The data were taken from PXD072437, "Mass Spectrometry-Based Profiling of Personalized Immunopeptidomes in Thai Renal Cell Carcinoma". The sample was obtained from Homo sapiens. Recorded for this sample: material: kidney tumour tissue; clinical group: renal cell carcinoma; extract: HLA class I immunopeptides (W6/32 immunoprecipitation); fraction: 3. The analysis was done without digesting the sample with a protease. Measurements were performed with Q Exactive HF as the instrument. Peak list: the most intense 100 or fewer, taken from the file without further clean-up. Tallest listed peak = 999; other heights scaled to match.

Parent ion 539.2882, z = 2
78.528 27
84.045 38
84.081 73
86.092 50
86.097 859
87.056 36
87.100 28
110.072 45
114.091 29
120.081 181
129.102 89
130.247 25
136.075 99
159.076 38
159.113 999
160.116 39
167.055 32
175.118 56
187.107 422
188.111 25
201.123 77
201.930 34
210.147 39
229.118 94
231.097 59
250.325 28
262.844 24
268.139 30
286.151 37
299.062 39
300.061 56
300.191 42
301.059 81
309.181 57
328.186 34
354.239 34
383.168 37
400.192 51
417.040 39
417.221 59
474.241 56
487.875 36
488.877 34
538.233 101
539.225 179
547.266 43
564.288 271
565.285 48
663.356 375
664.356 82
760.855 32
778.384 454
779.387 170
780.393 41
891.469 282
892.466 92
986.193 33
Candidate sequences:
  SVIDVFNQR - 0.99
PTMs: none | Molecular formula: C47H76N14O15 | Calculated monoisotopic mass: 1076.5615 Da | Precursor mass error: +0.4 ppm | Bond coverage: 6 of 8 | Taxon: Homo sapiens | Measured neutral mass: 1076.562 Da | Residues whose order the peaks leave open: S1-V2, N7-Q8
Ions assigned: 84.045 is immonium Q-NH3; 86.097 is immonium L/I; 87.056 is immonium N; 87.100 is immonium L/I iso1; 120.081 is immonium F; 159.113 is a2; 160.116 is a2 iso1; 175.118 is y1; 187.107 is b2; 188.111 is b2 iso1; 201.123 is internal ID-CO; 229.118 is internal ID; 286.151 is y2-NH3; 300.191 is b3; 328.186 is internal VID; 400.192 is y3-NH3; 417.221 is y3; 547.266 is y4-NH3; 564.288 is y4; 663.356 is y5; 664.356 is y5 iso1; 778.384 is y6; 779.387 is y6 iso1; 780.393 is y6 iso2; 891.469 is y7; 892.466 is y7 iso1